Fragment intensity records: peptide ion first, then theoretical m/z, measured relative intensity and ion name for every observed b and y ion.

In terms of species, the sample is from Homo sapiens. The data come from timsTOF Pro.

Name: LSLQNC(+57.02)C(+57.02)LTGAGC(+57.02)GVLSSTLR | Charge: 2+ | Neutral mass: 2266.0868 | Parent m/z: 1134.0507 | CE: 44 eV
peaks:
(389.251 49) "y3"
(476.283 82) "y4"
(563.315 86) "y5"
(676.399 91) "y6"
(716.340 35) "b6"
(832.489 55) "y8"
(876.370 48) "b7"
(989.454 68) "b8"
(992.519 17) "y9"
(1049.541 60) "y10"
(1090.502 100) "b9"
(1120.578 57) "y11"
(1147.523 42) "b10"
(1177.599 40) "y12"
(1218.561 43) "b11"
(1275.582 42) "b12"
(1278.647 100) "y13"
(1391.731 28) "y14"
(1435.613 77) "b13"

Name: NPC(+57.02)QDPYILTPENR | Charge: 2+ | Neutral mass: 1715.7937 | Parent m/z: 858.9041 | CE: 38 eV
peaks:
(372.134 84) "b3"
(515.257 75) "y4"
(615.219 100) "b5"
(616.305 31) "y5"
(712.272 68) "b6"
(729.389 76) "y6"
(842.473 44) "y7"
(988.419 32) "b8"
(1102.589 92) "y9"
(1202.551 12) "b10"
(1217.616 52) "y10"

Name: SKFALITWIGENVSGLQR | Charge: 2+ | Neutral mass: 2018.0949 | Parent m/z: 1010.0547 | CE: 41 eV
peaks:
(363.203 24) "b3"
(434.240 63) "b4"
(473.283 100) "y4"
(547.324 36) "b5"
(560.315 30) "y5"
(660.408 46) "b6"
(761.456 78) "b7"
(947.535 62) "b8"
(959.490 21) "y9"
(1060.619 11) "b9"
(1072.575 60) "y10"
(1258.654 55) "y11"
(1359.702 47) "y12"
(1360.726 10) "b12"
(1472.786 47) "y13"

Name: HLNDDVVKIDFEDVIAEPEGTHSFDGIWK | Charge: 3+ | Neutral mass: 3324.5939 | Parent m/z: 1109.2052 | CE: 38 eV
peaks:
(333.192 53) "y2"
(765.393 81) "y6"
(921.479 83) "b8"
(976.984 100) "b17(2+)"
(1373.648 58) "y12"
(1412.159 89) "b25(2+)"
(1540.728 14) "b13"

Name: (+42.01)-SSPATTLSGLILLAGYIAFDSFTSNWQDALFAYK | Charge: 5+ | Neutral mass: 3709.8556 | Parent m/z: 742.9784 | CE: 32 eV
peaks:
(528.282 32) "y4"
(571.287 59) "y9(2+)"
(700.351 26) "b7"
(844.405 25) "b9"
(957.489 100) "b10"
(1172.550 43) "y20(2+)"

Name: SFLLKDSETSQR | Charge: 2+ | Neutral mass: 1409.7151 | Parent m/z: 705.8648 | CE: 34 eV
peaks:
(235.108 22) "b2"
(303.178 40) "y2"
(348.192 90) "b3"
(390.210 26) "y3"
(461.276 100) "b4"
(491.257 47) "y4"
(589.371 9) "b5"
(620.300 50) "y5"
(704.398 27) "b6"
(707.332 9) "y6"
(791.430 48) "b7"
(822.359 32) "y7"
(920.472 19) "b8"
(950.454 72) "y8"
(1063.538 8) "y9"
(1176.622 28) "y10"
(1236.611 29) "b11"

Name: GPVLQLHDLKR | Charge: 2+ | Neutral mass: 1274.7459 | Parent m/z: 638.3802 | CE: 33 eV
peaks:
(254.150 44) "b3"
(303.214 19) "y2"
(367.234 35) "b4"
(416.298 46) "y3"
(495.293 16) "b5"
(531.325 50) "y4"
(608.377 14) "b6"
(668.384 100) "y5"
(745.436 15) "b7"
(781.468 65) "y6"
(860.462 42) "b8"
(909.526 49) "y7"
(973.547 18) "b9"
(1022.611 39) "y8"
(1101.641 23) "b10"
(1121.679 30) "y9"

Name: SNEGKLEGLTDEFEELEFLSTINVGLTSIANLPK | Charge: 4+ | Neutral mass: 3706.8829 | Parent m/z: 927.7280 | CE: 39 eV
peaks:
(357.250 41) "y3"
(422.250 100) "y8(2+)"
(471.293 52) "y4"
(516.241 69) "b5"
(542.330 87) "y5"
(556.837 75) "y11(2+)"
(637.299 74) "b12(2+)"
(670.401 79) "y13(2+)"
(742.446 39) "y7"
(758.368 46) "b7"
(843.493 39) "y8"
(896.418 79) "b16(2+)"
(928.473 21) "b9"
(956.578 34) "y9"
(1013.599 82) "y10"
(1034.473 44) "b18(2+)"
(1091.015 85) "b19(2+)"
(1112.667 62) "y11"
(1144.623 51) "y21(2+)"
(1226.710 61) "y12"
(1339.794 82) "y13"
(1527.874 15) "y15"
(1660.879 16) "y30(2+)"

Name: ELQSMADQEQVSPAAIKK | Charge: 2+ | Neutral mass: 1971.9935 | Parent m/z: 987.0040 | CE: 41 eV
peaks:
(388.292 84) "y3"
(589.265 100) "b5"
(627.419 16) "y6"
(714.451 77) "y7"
(775.329 88) "b7"
(813.519 50) "y8"
(941.578 18) "y9"
(1160.489 91) "b10"
(1198.679 75) "y11"
(1313.706 75) "y12"
(1346.589 36) "b12"
(1384.743 39) "y13"
(1515.784 41) "y14"
(1698.800 61) "b16"

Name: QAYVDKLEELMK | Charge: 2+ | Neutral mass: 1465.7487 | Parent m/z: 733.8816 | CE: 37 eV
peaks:
(147.113 10) "y1"
(278.153 60) "y2"
(363.166 44) "b3"
(391.237 26) "y3"
(462.235 100) "b4"
(520.280 50) "y4"
(577.262 50) "b5"
(649.323 28) "y5"
(705.357 30) "b6"
(762.407 12) "y6"
(890.502 49) "y7"
(947.483 28) "b8"
(1005.529 25) "y8"
(1076.526 33) "b9"
(1104.597 80) "y9"
(1267.660 36) "y10"
(1338.697 66) "y11"

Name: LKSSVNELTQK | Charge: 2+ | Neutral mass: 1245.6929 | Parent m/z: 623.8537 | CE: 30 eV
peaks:
(242.186 17) "b2"
(376.219 58) "y3"
(489.303 29) "y4"
(515.319 77) "b5"
(732.389 52) "y6"
(758.404 38) "b7"
(918.489 100) "y8"
(1005.521 42) "y9"
(1100.595 84) "b10"
(1133.616 56) "y10"

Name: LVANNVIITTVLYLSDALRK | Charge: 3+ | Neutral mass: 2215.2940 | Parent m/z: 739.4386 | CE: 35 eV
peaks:
(611.351 13) "b6"
(689.394 56) "y6"
(690.398 100) "y12(2+)"
(803.482 39) "y14(2+)"
(1002.578 58) "y18(2+)"
(1052.112 64) "y19(2+)"
(1078.625 30) "y9"

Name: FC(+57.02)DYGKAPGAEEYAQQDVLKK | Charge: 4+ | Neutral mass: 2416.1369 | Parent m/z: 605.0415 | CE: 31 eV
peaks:
(275.208 47) "y2"
(308.106 62) "b2"
(388.292 29) "y3"
(423.133 100) "b3"
(429.756 30) "y7(2+)"
(465.274 57) "y8(2+)"
(470.205 50) "b8(2+)"
(487.360 23) "y4"
(498.716 57) "b9(2+)"
(534.234 60) "b10(2+)"
(546.806 82) "y9(2+)"
(586.197 60) "b4"
(598.756 12) "b11(2+)"
(602.387 44) "y5"
(611.327 30) "y10(2+)"
(643.218 61) "b5"
(663.277 41) "b12(2+)"
(730.446 43) "y6"
(739.878 24) "y13(2+)"
(788.404 54) "y14(2+)"
(842.350 27) "b7"
(858.504 22) "y7"
(929.541 11) "y8"
(1067.462 12) "b10"
(1092.605 33) "y9"
(1221.647 12) "y10"
(1325.547 38) "b12"
(1350.690 27) "y11"
(1421.727 27) "y12"
(1478.749 10) "y13"

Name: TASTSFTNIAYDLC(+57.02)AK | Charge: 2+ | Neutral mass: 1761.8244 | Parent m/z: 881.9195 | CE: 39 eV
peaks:
(260.124 62) "b3"
(378.181 51) "y3"
(448.204 46) "b5"
(491.265 39) "y4"
(606.292 23) "y5"
(696.320 28) "b7"
(769.355 36) "y6"
(840.392 21) "y7"
(923.447 72) "b9"
(953.476 42) "y8"
(1067.519 100) "y9"
(1168.567 36) "y10"
(1272.574 10) "b12"
(1315.635 23) "y11"
(1402.667 29) "y12"
(1503.715 40) "y13"